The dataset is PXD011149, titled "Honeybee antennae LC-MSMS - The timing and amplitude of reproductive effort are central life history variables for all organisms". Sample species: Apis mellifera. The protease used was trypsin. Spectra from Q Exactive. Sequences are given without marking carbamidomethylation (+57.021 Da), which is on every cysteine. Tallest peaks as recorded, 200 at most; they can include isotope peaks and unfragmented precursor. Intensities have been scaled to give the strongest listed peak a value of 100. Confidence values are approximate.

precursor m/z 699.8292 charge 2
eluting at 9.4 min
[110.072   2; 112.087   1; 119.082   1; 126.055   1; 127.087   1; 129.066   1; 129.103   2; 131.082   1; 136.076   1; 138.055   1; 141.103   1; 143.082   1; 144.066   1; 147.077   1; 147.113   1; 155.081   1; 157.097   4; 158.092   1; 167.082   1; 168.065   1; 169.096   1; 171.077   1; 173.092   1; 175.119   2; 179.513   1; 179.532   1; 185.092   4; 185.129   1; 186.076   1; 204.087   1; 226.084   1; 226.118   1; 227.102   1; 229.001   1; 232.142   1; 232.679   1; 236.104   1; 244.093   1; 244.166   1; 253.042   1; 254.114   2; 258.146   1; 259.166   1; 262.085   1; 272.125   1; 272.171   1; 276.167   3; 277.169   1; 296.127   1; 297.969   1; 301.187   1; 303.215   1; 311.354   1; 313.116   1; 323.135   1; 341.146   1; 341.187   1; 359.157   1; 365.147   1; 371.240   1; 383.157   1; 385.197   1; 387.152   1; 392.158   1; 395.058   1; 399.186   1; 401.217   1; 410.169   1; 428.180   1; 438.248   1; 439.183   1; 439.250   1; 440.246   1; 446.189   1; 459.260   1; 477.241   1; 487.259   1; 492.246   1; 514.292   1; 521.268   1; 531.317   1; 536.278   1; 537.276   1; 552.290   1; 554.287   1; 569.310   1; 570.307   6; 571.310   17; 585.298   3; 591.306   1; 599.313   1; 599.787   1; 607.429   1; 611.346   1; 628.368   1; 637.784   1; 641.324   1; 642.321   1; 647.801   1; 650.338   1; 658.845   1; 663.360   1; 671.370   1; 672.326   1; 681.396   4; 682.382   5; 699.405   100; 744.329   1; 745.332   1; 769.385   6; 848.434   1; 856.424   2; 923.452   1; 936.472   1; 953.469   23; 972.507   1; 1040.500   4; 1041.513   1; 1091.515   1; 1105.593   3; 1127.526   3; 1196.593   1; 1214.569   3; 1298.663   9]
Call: SPSSSPSPSPSPER
Assignment confidence: almost certain, 99%
Modified residues: none
Theoretical neutral mass: 1397.6423 Da
Intensity explained: 25%
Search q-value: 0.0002
Protein: Calcium uniporter protein (LOC725974, A0A7M7MQ28)
Precursor neutral mass: 1397.644 Da
Interpreted peaks: 175.119 [y1]; 401.217 [y3]; 585.298 [y5]; 672.326 [y6]; 769.385 [y7]; 385.197 [y7 2+]; 856.424 [y8]; 953.469 [y9]; 477.241 [y9 2+]; 1040.500 [y10]; 1127.526 [y11]; 1214.569 [y12]; 185.092 [b2]; 272.125 [b3]; 359.157 [b4]; 446.189 [b5]; 158.092 [y1-NH3]; 647.801 [y13-NH3 2+]; 167.082 [b2-H2O]; 254.114 [b3-H2O]; 341.146 [b4-H2O]; 428.180 [b5-H2O]; 157.097 [a2]; 227.102 [internal-PE]; 112.087 [R-NH3 immonium]